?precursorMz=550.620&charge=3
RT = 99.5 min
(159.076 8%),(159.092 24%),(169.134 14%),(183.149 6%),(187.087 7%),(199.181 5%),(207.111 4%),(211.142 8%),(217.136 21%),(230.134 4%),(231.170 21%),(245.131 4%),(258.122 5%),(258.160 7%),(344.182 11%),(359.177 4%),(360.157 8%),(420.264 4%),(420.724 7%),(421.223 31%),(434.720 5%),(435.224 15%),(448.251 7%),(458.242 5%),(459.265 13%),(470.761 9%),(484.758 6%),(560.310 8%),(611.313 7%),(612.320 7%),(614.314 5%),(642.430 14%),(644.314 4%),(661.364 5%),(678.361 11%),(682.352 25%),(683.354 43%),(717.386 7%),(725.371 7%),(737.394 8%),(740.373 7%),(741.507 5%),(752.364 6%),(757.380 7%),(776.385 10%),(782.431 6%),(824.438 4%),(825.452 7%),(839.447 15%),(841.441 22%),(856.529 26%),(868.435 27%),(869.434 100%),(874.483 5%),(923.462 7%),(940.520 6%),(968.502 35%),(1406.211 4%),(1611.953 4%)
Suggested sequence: DAQSLVLFDTTGQVR
Estimated confidence: 90%
Mods: none
Chemical formula: C71H116N20O25
Matched intensity: 9%
Neutral mass: 1648.838 Da
Order not shown by the fragments: D1-V6, G12-R15
Peaks accounted for: a2 (159.076), y4^2 (230.134), y4 (459.265), y5 (560.310), b6 (614.314), y6 (661.364), y7 (776.385), b8 (874.483), y8 (923.462)

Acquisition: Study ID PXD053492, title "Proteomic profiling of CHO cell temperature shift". The material is from Cricetulus griseus. Sample conditions: strain: CHO-K1 (monoclonal antibody producing); material: cells; medium: SFM-II; treatment: temperature shift to 31 °C. Protease used: trypsin. Instrument = Orbitrap Eclipse; fragmentation = HCD.